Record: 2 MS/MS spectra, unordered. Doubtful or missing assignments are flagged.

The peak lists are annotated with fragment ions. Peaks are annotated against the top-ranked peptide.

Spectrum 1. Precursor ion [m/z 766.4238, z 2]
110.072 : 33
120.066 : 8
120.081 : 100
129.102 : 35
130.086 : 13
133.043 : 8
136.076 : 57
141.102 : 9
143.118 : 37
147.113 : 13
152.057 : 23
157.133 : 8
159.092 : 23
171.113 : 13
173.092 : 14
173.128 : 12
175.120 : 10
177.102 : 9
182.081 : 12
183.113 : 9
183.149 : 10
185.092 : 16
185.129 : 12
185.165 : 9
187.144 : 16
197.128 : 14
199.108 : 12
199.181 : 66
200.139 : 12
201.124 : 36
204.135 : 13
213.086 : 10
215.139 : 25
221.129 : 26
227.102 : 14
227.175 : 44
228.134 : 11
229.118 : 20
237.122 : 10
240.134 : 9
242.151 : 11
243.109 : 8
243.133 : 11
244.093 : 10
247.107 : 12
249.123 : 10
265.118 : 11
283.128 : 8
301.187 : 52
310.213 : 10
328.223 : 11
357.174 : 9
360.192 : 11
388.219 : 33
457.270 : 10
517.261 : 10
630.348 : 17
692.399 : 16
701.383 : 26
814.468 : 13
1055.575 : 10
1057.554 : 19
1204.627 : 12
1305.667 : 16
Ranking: none found
Observed mass: 1530.833 Da

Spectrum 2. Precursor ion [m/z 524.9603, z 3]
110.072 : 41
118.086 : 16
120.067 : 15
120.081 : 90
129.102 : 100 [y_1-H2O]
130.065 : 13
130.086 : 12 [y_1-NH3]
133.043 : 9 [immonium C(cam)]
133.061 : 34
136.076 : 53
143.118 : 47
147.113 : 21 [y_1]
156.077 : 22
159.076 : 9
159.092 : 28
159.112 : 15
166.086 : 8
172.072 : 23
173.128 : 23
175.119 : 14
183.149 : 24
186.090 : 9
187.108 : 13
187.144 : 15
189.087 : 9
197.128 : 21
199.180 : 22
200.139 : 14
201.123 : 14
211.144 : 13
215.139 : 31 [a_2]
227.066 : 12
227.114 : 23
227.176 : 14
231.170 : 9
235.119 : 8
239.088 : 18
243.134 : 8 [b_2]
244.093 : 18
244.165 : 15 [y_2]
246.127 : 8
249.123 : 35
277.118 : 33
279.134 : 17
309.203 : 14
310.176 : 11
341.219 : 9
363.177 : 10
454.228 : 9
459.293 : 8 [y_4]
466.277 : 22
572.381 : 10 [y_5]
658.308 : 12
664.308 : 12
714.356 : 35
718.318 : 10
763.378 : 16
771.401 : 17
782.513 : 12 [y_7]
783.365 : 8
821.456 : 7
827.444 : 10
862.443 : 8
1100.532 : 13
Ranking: {"ELTSIC[Carbamidomethyl]SPIISKPK": 0.90}
Formula: C69H121N17O22S
Explained intensity: 18%
Observed mass: 1571.859 Da

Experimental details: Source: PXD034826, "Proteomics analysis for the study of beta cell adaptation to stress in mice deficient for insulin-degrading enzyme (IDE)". Sampled organism(s): Mus musculus. Protein cleavage by trypsin. Spectrometer: timsTOF. Charge deconvolution was applied to those fragments whose charge was readable.